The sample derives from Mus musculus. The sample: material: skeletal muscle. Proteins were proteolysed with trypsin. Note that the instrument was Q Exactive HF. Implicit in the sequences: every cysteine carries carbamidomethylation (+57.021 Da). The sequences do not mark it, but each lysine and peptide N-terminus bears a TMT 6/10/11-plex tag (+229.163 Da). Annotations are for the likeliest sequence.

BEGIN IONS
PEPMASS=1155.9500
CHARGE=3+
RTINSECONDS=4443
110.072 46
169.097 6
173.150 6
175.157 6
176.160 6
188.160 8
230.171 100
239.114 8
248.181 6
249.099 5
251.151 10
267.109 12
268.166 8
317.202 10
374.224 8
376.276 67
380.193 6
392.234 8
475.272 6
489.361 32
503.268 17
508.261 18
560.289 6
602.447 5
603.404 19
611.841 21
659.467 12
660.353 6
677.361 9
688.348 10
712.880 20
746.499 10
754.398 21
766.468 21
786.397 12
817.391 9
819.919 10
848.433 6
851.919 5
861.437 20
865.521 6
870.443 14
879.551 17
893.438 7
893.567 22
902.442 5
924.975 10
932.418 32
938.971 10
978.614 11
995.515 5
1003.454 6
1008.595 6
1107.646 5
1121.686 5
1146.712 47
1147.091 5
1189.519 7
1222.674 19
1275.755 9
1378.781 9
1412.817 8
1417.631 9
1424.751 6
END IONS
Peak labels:
- 110.072: immonium H
- 169.097: int PA
- 230.171: whole tag
- 239.114: int TH
- 249.099: int HE-H2O
- 251.151: int HL
- 267.109: int HE
- 268.166: int PAV
- 376.276: y1
- 380.193: int LHE
- 489.361: y2
- 508.261: b2
- 603.404: y3
- 611.841: b6^2+
- 677.361: b7^2+
- 712.880: b8^2+
- 766.468: y4
- 786.397: b9^2+
- 851.919: b10^2+
- 865.521: b3
- 879.551: y5
- 893.438: b11-H2O^2+
- 902.442: b11^2+
- 1107.646: b5
- 1146.712: y8
- 1222.674: b6
- 1275.755: y9
- 1412.817: y10
- 1424.751: b8
Top hit: YDKIEDMAM[Oxidation]MTHLHEPAVLYNLK, strong, 90% or YDKIEDMAMM[Oxidation]THLHEPAVLYNLK, very weak, 10%
The peaks do not settle the modification site.
Modifications: oxidation on M9
Formula: C147[13C]12H252N33[15N]3O43S3
Calculated monoisotopic mass: 3464.8115 Da
Matched intensity: 62%
Backbone bonds with an ion: 17 of 22
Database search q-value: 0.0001
Neutral mass: 3464.828 Da